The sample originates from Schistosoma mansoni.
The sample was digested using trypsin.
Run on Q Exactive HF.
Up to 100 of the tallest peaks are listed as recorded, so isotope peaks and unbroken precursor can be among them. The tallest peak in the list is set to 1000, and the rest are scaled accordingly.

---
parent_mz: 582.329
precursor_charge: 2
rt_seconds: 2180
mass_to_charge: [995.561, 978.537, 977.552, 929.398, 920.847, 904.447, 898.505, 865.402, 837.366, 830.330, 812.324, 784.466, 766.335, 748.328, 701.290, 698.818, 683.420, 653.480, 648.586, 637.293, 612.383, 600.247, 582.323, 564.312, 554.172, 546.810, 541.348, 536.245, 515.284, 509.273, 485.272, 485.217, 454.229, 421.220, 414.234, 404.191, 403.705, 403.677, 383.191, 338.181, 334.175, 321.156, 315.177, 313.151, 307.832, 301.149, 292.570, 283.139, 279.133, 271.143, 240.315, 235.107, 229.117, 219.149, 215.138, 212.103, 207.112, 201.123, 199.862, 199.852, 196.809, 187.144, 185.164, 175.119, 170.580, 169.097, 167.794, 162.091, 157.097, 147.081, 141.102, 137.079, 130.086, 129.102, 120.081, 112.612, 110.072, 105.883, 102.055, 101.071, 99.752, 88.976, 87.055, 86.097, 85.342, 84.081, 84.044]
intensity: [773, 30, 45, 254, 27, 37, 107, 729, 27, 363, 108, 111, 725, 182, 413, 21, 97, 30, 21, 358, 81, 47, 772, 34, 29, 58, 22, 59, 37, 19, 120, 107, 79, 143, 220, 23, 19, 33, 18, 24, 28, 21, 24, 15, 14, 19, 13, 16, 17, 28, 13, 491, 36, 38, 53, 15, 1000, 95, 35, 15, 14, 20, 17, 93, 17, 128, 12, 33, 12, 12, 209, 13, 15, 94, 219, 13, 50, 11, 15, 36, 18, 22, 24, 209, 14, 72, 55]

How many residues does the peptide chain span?
Number of residues: 12.

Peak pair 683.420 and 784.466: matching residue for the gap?
The interval measures 101.046 and matches threonine (T), residue mass 101.048.

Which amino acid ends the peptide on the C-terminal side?
That is arginine (R).

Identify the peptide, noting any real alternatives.
#1 APPNTAAGVLPR, secure

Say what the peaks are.
mz,ion
86.097,imm(L/I)
87.055,imm(N)
141.102,a2
169.097,b2
175.119,y1
301.149,int. TAAG
313.151,int. PNT
541.348,y5
546.810,y11++
612.383,y6
683.420,y7
784.466,y8
898.505,y9
977.552,y10-H2O
978.537,y10-NH3
995.561,y10
Probable co-eluting peptide: SFVETDM(ox)YR/2 at m/z 582.25, with b2 235.107, b3 334.175, y2 338.181, y3 485.217, y4 600.247, y5 701.290, y6 830.330, y7 929.398